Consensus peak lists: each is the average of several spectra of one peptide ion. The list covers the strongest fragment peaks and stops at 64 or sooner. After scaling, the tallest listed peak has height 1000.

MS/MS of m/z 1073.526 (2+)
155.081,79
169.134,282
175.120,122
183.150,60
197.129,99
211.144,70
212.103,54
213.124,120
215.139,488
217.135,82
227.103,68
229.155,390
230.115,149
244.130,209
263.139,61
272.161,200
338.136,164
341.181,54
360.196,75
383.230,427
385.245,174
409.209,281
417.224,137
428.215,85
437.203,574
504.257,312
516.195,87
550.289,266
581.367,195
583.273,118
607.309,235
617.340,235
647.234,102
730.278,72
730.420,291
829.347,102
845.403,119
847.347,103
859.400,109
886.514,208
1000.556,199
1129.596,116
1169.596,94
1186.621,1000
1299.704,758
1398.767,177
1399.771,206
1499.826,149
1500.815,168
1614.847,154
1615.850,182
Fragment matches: 175.120 [y1] | 360.196 [y3] | 417.224 [y4] | 504.257 [y5] | 617.340 [y6] | 730.420 [y7] | 886.514 [y9] | 1000.556 [y10] | 1129.596 [y11] | 1186.621 [y12] | 1299.704 [y13] | 1398.767 [y14] | 1499.826 [y15] | 1614.847 [y16] | 647.234 [b6] | 847.347 [b8] | 1169.596 [y12-NH3] | 730.278 [b7-H2O] | 829.347 [b8-H2O] | 1399.771 [y14 13C] | 1500.815 [y15 13C] | 1615.850 [y16 13C]
Likeliest peptide: MDN[Deamidated]GLDTVIGENGVLLSGGQR
Chance of being right: 99%
Chemical formula: C88H148N26O34S
Bond coverage: 14 of 20
Organism: Escherichia coli
Order taken from the database: M1-L5, G13-V14, G19-Q20

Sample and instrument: Sampled organism(s): Escherichia coli. Fragmentation = HCD.